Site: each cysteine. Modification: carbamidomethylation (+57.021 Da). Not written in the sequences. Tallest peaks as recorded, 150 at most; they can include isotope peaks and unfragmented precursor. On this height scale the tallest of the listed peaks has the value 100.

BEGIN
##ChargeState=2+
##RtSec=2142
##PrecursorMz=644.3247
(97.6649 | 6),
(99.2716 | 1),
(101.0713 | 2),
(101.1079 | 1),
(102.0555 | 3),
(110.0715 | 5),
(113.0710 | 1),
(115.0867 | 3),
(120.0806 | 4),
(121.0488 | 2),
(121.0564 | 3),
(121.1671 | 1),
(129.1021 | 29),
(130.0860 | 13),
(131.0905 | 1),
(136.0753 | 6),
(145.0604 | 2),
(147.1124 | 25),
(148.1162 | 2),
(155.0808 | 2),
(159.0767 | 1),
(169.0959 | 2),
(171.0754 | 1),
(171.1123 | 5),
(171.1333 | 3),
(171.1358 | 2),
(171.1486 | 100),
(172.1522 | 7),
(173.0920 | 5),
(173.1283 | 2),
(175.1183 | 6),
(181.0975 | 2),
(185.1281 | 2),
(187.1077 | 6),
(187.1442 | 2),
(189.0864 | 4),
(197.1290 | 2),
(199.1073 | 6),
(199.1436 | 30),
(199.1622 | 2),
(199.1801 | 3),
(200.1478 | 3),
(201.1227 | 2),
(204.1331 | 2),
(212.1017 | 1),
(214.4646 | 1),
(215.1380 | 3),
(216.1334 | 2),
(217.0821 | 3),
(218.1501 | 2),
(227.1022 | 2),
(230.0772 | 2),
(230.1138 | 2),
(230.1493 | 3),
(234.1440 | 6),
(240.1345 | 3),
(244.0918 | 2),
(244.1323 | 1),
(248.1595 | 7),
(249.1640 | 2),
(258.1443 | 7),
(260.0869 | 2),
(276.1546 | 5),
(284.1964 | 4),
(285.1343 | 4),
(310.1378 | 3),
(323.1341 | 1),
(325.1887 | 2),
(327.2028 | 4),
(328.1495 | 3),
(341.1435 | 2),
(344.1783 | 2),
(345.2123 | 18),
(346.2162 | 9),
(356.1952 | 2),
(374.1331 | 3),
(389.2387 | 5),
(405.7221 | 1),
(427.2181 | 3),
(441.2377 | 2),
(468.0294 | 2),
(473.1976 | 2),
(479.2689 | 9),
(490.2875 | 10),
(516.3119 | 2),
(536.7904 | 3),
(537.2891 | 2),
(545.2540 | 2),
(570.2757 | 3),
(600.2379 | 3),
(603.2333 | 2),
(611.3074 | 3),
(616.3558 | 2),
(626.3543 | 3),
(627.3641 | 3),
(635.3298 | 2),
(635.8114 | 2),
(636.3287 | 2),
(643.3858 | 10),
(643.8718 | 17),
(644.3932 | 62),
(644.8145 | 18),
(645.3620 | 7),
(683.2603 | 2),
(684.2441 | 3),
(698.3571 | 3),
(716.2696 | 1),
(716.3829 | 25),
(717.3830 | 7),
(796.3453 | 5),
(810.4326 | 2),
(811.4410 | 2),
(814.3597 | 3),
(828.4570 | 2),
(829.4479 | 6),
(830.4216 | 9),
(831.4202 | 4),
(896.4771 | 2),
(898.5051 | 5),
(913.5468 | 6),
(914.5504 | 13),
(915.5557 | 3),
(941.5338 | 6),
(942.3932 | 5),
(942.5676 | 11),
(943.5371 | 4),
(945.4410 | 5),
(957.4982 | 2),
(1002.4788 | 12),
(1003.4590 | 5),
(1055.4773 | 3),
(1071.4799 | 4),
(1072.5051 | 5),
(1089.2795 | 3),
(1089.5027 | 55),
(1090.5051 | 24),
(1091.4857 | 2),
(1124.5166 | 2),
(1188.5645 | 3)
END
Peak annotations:
mz,ion
171.15,a2
1089.50,y10
199.14,b2
129.10,y1-H2O
716.38,y6
147.11,y1
1090.51,y10 isotope
130.09,y1-NH3
1002.48,y9
490.29,y4
830.42,y7
717.38,y6 isotope
172.15,a2 isotope
258.14,y2-H2O
199.11,internal-PE-CO
187.11,internal-VS
945.44,y8
389.24,y3
276.15,y2
831.42,y7 isotope
1071.48,y10-H2O
200.15,b2 isotope
570.28,internal-PETLE
102.06,imm. E
1188.56,y11
310.14,internal-PET-H2O
215.14,internal-TL
328.15,internal-PET
260.09,internal-SGD
227.10,internal-PE
187.14,internal-TL-CO
341.14,internal-NPE
635.81,parent-NH3^2+
1124.52,b11-NH3
230.08,internal-DN
148.12,y1 isotope
169.10,internal-VS-H2O
197.13,internal-TL-H2O
325.19,b4-H2O
145.06,internal-SG
344.18,internal-ETL
545.25,y10^2+
101.11,imm. K
323.13,internal-NPE-H2O
212.10,internal-NP
131.09,y1-NH3 isotope
Putative IDs:
  VVSGDNPETLEK [99%]
Modifications: none
Error: -0.4 ppm
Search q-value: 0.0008
Measured neutral mass: 1286.635 Da
Order not fixed by the main ion series: P7-E8

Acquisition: Digestion was done with trypsin. The peptide ions were fragmented by HCD; the mass spectrometer was Q Exactive Plus.